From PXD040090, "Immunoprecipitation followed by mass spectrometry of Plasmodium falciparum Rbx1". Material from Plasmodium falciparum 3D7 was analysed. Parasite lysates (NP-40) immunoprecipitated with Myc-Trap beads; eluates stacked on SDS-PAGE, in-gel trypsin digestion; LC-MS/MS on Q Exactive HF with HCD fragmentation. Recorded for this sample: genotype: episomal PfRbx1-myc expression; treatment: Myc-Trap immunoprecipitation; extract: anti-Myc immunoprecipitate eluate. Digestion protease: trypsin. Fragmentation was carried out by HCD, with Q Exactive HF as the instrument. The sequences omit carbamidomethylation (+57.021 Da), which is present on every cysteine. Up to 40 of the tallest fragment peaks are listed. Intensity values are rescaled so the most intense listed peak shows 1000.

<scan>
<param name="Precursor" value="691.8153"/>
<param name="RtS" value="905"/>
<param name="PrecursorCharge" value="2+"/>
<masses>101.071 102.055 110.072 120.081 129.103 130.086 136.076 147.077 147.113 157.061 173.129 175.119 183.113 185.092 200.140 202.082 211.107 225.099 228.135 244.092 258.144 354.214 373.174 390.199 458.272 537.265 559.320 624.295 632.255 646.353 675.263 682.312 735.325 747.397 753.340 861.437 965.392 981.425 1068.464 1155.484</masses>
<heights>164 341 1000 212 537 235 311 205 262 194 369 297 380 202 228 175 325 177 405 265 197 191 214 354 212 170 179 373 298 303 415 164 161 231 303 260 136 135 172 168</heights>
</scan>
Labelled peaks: [(147.113, "y1 +K"), (390.199, "y3 +NE"), (537.265, "y4 +F"), (624.295, "y5 +S"), (753.340, "y6 +E"), (981.425, "y8 +NN"), (1068.464, "y9 +S"), (1155.484, "y10 +S"), (228.135, "b2 +IN"), (129.103, "y1-H2O"), (130.086, "y1-NH3"), (258.144, "y2-H2O"), (373.174, "y3-NH3"), (735.325, "y6-H2O"), (211.107, "b2-NH3"), (200.140, "a2"), (102.055, "imm E"), (120.081, "imm F")]
Shortlist:
#1 INSSNNESFNEK (0.99)
Mods: none | Elemental formula: C56H87N17O24 | Monoisotopic mass: 1381.6110 Da | Mass error: +3.7 ppm | Matched intensity: 44% | Bond coverage: 8 of 11 | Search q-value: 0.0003 | Source protein: Uncharacterized protein (PF3D7_0811600, Q8IAV1) | Position in protein: 794-805 | Precursor neutral mass: 1381.616 Da | Order taken from the database: I1-N2, N10-E11